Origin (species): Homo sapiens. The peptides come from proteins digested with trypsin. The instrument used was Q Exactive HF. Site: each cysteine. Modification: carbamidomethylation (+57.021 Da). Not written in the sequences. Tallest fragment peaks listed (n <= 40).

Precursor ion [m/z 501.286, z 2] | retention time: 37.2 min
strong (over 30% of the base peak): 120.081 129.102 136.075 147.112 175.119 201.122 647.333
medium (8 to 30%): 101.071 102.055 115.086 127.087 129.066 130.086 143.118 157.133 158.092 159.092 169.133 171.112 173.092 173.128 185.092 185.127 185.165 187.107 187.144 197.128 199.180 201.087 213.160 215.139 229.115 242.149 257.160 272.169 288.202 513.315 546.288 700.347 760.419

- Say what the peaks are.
  175.119 y1, 288.202 y2, 546.288 y4, 647.333 y5, 760.419 y6, 129.066 b2, 242.149 b3, 158.092 y1-NH3, 101.071 a2, 102.055 imm. E

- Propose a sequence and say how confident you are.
    AGLLTEEIR: good, 90%

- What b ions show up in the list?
  b2 and b3.

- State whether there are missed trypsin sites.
  None.

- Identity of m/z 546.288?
  The peak at m/z 546.288 is y4: the last 4 residues (EEIR), charge 1+.